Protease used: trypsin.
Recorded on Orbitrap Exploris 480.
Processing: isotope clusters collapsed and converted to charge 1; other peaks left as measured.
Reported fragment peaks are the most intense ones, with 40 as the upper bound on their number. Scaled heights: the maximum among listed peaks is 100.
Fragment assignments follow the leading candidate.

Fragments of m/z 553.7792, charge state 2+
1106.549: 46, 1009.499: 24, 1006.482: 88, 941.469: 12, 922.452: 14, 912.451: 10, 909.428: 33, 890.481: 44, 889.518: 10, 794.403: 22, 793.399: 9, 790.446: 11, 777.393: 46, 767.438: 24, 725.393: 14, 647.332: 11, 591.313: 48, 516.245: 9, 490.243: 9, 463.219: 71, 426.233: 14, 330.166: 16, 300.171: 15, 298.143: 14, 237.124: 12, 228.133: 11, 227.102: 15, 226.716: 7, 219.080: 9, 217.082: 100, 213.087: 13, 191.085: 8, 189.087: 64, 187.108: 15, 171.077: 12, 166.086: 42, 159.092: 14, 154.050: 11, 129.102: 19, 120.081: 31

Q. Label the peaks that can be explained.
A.
mz,ion
217.082,b2
463.219,y4
189.087,a2
591.313,y5
777.393,y6
1106.549,p
890.481,y7
166.086,y1
120.081,imm(F)
330.166,b3
227.102,int(PE)
300.171,int(LW)
159.092,imm(W)
298.143,int(PEA)
426.233,int(KPEA)
941.469,b8
237.124,y2
516.245,b4

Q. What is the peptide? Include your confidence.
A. SELWKPEAF (prob. 99%)

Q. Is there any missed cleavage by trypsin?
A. Zero.

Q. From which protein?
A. Lysine-specific demethylase 3B (KDM3B, Q7LBC6), residues 1426 to 1434.